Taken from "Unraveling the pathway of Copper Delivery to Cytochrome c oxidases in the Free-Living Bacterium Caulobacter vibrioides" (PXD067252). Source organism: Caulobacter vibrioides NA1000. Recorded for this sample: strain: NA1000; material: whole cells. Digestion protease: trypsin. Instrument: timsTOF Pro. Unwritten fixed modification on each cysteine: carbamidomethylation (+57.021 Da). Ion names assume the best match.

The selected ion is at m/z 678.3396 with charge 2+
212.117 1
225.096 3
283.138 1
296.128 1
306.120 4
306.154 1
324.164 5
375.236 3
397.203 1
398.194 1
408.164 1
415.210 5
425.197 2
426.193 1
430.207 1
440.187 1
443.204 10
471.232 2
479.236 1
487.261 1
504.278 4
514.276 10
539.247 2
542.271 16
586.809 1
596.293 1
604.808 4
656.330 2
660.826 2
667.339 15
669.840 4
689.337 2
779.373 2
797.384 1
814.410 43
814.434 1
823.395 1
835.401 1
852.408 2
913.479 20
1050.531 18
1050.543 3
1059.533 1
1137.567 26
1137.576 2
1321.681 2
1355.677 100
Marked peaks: y3 at 375.236; y4 at 504.278; y5 at 667.339; y6 at 814.410; y7 at 913.479; y8 at 1050.531; y9 at 1137.567; y10^2+ at 604.808; b4 at 443.204; b5 at 542.271; b6 at 689.337; b7 at 852.408; y6-17 at 797.384; y10-17^2+ at 596.293; b4-18 at 425.197; a4 at 415.210; a5 at 514.276; precursor at 1355.677; internal SHVF at 471.232; internal VFYE at 539.247
Shortlist:
1) FASHVFYEVTR: secure, 99%
Mods: none
Calculated monoisotopic mass: 1354.6670 Da
Error: -1.7 ppm
Protein match: 4-hydroxy-2-oxoglutarate aldolase/2-dehydro-3-deoxyphosphogluconate aldolase (CCNA_01562, A0A0H3C6Y5)
Residues: 52-62
Protein's organism: Caulobacter vibrioides
Precursor neutral mass: 1354.665 Da
Peptide ends: one end was not made by the enzyme
Order taken from the database: V9-R11